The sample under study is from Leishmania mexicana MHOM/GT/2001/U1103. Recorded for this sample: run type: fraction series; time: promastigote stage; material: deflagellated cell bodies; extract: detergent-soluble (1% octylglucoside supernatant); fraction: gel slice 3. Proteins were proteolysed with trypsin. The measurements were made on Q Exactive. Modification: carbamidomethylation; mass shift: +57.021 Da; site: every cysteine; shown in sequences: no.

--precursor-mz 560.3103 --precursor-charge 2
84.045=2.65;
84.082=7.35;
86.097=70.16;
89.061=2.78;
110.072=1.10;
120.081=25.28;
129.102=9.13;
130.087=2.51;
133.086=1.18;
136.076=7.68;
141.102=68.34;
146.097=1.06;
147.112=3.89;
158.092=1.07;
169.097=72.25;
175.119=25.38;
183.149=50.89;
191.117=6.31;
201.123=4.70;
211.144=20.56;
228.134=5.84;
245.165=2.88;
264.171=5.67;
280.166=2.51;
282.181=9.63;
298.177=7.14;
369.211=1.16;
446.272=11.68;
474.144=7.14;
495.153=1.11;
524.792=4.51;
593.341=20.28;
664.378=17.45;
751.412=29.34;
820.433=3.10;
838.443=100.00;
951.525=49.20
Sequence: APLSSAFGTLR
Posterior probability: 99%
Calculated monoisotopic mass: 1118.6084 Da | Error: -2.1 ppm | Bonds covered: 8 of 10 | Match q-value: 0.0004 | From protein: Uncharacterized protein (LMXM_34_4710, E9B700) | Neutral mass: 1118.606 Da | Residues whose order the peaks leave open: G8-L10
Marked peaks:
86.10,immonium L/I
120.08,immonium F
141.10,a2
158.09,y1-NH3
169.10,b2
175.12,y1
183.15,int. PL-CO
201.12,int. LS
211.14,int. PL
264.17,b3-H2O
280.17,int. PLS-H2O
282.18,b3
298.18,int. PLS
369.21,b4
446.27,y4
524.79,y10 2+
593.34,y5
664.38,y6
751.41,y7
820.43,y8-H2O
838.44,y8
951.53,y9